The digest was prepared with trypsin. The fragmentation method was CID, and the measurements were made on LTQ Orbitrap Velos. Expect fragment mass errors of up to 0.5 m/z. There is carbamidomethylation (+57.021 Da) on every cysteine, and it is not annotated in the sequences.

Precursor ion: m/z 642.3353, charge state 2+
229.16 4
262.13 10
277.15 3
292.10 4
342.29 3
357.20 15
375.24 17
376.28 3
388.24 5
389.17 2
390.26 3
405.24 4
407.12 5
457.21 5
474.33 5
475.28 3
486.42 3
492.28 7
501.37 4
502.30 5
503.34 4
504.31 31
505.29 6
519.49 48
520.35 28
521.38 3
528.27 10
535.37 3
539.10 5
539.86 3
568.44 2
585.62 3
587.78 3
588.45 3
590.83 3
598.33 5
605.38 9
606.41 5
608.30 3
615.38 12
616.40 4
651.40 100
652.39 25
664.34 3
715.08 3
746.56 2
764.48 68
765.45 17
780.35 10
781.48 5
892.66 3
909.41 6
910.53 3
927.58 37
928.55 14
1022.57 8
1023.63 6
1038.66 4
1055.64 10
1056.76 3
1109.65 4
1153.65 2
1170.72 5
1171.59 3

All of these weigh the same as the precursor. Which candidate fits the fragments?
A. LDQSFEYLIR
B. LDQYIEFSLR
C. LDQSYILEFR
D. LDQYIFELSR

D fits best. Ion matches (b and y): 9 for A, 13 for B, 8 for C and 17 for D.

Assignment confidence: very high
Assigned peaks: y2 +SR = 262.13, y3 +L = 375.24, y4 +E = 504.31, y5 +F = 651.40, y6 +I = 764.48, y7 +Y = 927.58, y8 +Q = 1055.64, y8^2+ = 528.27, y9 +D = 1170.72, b2 +LD = 229.16, b3 +Q = 357.20, b6 +YIF = 780.35, b7 +E = 909.41, b8 +L = 1022.57, b9 +S = 1109.65, y8-18^2+ = 519.49, y9-17 = 1153.65, b4-18 = 502.30, b5-18 = 615.38, a4 = 492.28, a5 = 605.38, y3 isotope = 376.28, y4 isotope = 505.29, y5 isotope = 652.39, y6 isotope = 765.45, b6 isotope = 781.48, y7 isotope = 928.55, b8 isotope = 1023.63, y8 isotope = 1056.76, y9 isotope = 1171.59